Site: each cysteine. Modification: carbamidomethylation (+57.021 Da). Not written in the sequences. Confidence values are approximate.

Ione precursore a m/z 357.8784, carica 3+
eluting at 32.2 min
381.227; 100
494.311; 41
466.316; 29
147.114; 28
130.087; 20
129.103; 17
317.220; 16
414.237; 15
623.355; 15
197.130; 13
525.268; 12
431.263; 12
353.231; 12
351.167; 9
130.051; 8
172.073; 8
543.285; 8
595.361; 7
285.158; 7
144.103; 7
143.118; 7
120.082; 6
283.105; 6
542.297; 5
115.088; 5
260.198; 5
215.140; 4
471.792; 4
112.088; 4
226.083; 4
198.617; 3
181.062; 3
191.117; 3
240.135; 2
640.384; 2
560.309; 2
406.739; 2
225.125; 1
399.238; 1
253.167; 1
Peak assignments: 147.114: y1, 260.198: y2, 317.220: y3, 431.263: y4, 560.309: y5, 471.792: y8^2+, 130.051: b1, 399.238: b3, 129.103: y1-H2O, 130.087: y1-NH3, 414.237: y4-NH3, 542.297: y5-H2O, 543.285: y5-NH3, 406.739: y7-NH3^2+, 225.125: b2-H2O, 381.227: b3-H2O, 191.117: b3-H2O^2+, 494.311: b4-H2O, 623.355: b5-H2O, 215.140: a2, 172.073: NG internal, 285.158: NGI internal, 112.088: immonium R-NH3
ID: (ac)-SLRLENGIK - confident
Modified residues: acetylation on the N-terminus
Formula: C46H82N14O15
Monoisotopic mass: 1070.6084 Da
Mass error: +4.6 ppm
Bond coverage: 7 of 8
Residues the ladder does not order: L2-R3

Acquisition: Organism: Homo sapiens. Spectra were acquired by HCD fragmentation.